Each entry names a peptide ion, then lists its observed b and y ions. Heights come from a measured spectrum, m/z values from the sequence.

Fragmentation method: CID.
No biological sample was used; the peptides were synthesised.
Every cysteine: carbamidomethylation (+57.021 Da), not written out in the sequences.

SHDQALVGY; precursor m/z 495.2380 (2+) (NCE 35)
182.081 → 22 y1
225.098 → 1 b2
239.103 → 63 y2
270.114 → 1 b5 2+
326.656 → 1 b6 2+
338.171 → 26 y3
340.125 → 1 b3
376.190 → 5 b7 2+
404.701 → 12 b8 2+
451.255 → 4 y4
468.184 → 2 b4
522.292 → 1 y5
539.221 → 5 b5
650.351 → 1 y6
652.305 → 37 b6
751.373 → 100 b7
765.378 → 1 y7
808.395 → 24 b8

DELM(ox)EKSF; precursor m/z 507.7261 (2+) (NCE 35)
166.086 → 40 y1
245.077 → 65 b2
253.118 → 46 y2
329.149 → 2 y5 2+
358.161 → 25 b3
381.213 → 21 y3
385.691 → 77 y6 2+
425.187 → 70 b7 2+
450.213 → 31 y7 2+
510.256 → 1 y4
634.239 → 32 b5
657.291 → 80 y5
762.334 → 53 b6
770.375 → 84 y6
849.366 → 100 b7
899.418 → 1 y7

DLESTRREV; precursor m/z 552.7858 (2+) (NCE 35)
229.118 → 5 b2
247.129 → 1 y2
280.169 → 1 y4 2+
330.693 → 1 y5 2+
351.674 → 1 b6 2+
358.161 → 2 b3
374.209 → 14 y6 2+
403.230 → 3 y3
429.725 → 7 b7 2+
438.730 → 8 y7 2+
494.246 → 15 b8 2+
495.272 → 100 y8 2+
546.241 → 2 b5
559.331 → 1 y4
660.379 → 1 y5
702.342 → 2 b6
747.411 → 5 y6
858.443 → 1 b7
876.453 → 2 y7
987.485 → 1 b8
989.537 → 1 y8

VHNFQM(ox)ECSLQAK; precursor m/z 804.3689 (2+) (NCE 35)
237.135 → 24 b2
346.208 → 9 y3
351.178 → 22 b3
353.681 → 1 y6 2+
387.174 → 2 b6 2+
418.203 → 1 y7 2+
459.293 → 8 y4
491.720 → 1 y8 2+
498.246 → 12 b4
531.710 → 3 b8 2+
546.325 → 12 y5
555.750 → 3 y9 2+
575.226 → 3 b9 2+
626.305 → 12 b5
629.284 → 2 y10 2+
686.305 → 13 y11 2+
695.798 → 8 b11 2+
706.355 → 22 y6
731.316 → 18 b12 2+
754.835 → 80 y12 2+
773.340 → 53 b6
835.398 → 14 y7
902.383 → 13 b7
982.433 → 22 y8
1062.413 → 8 b8
1110.492 → 23 y9
1149.445 → 5 b9
1257.560 → 33 y10
1262.529 → 11 b10
1371.603 → 100 y11
1390.588 → 19 b11
1461.625 → 6 b12
1508.662 → 1 y12

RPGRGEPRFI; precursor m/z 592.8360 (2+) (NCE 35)
254.161 → 9 b2
279.170 → 1 y2
311.183 → 5 b3
327.178 → 1 b6 2+
331.187 → 1 y5 2+
375.704 → 1 b7 2+
435.271 → 1 y3
437.748 → 1 y7 2+
453.754 → 22 b8 2+
466.259 → 2 y8 2+
467.284 → 6 b4
514.785 → 37 y9 2+
524.305 → 16 b5
527.289 → 32 b9 2+
532.324 → 100 y4
653.348 → 33 b6
661.367 → 2 y5
718.388 → 8 y6
750.401 → 1 b7
874.489 → 2 y7
906.502 → 1 b8
931.511 → 9 y8
1028.564 → 6 y9
1053.570 → 1 b9

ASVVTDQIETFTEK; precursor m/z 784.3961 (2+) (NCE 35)
258.145 → 6 b3
276.155 → 3 y2
357.213 → 13 b4
377.203 → 25 y3
458.261 → 7 b5
498.256 → 1 y8 2+
524.271 → 23 y4
573.288 → 7 b6
606.293 → 3 y10 2+
625.319 → 48 y5
655.827 → 29 y11 2+
701.346 → 10 b7
705.362 → 22 y12 2+
748.878 → 2 y13 2+
754.362 → 68 y6
814.430 → 20 b8
867.446 → 34 y7
943.473 → 18 b9
995.504 → 23 y8
1044.521 → 11 b10
1110.531 → 49 y9
1191.589 → 12 b11
1211.579 → 100 y10
1292.637 → 5 b12
1310.647 → 25 y11
1409.716 → 1 y12
1421.679 → 3 b13

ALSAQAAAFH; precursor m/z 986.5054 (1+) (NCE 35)
303.145 → 3 y2
374.182 → 28 y3
445.219 → 31 y4
471.256 → 7 b5
516.257 → 38 y5
542.293 → 24 b6
613.330 → 37 b7
644.315 → 11 y6
684.367 → 72 b8
715.352 → 28 y7
802.384 → 35 y8
831.436 → 100 b9
915.468 → 10 y9

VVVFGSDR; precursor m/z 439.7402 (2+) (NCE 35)
175.119 → 1 y1
199.144 → 41 b2
290.146 → 1 y2
291.138 → 1 y5 2+
298.213 → 24 b3
340.672 → 19 y6 2+
377.178 → 3 y3
390.206 → 1 y7 2+
434.199 → 26 y4
445.281 → 1 b4
502.302 → 2 b5
581.268 → 49 y5
589.334 → 1 b6
680.336 → 100 y6
704.361 → 1 b7
779.405 → 1 y7

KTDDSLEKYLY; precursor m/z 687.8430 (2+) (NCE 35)
230.150 → 1 b2
274.122 → 1 b5 2+
295.165 → 8 y2
330.664 → 1 b6 2+
345.177 → 4 b3
358.187 → 1 y5 2+
395.185 → 1 b7 2+
458.229 → 3 y3
458.245 → 3 y7 2+
459.232 → 2 b8 2+
460.204 → 14 b4
515.758 → 5 y8 2+
540.764 → 17 b9 2+
547.236 → 2 b5
573.272 → 1 y9 2+
586.324 → 10 y4
597.306 → 100 b10 2+
660.320 → 9 b6
715.366 → 5 y5
789.362 → 27 b7
828.450 → 2 y6
915.482 → 13 y7
917.457 → 28 b8
1030.509 → 8 y8
1080.521 → 13 b9
1145.536 → 6 y9
1193.605 → 4 b10
1246.584 → 11 y10

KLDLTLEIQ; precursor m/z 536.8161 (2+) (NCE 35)
242.186 → 3 b2
260.160 → 30 y2
286.176 → 1 b5 2+
357.213 → 6 b3
389.203 → 11 y3
407.239 → 2 b7 2+
463.781 → 7 b8 2+
470.297 → 22 b4
502.287 → 21 y4
571.345 → 20 b5
603.335 → 16 y5
684.429 → 27 b6
716.419 → 4 y6
813.472 → 59 b7
831.446 → 3 y7
926.556 → 100 b8
944.530 → 1 y8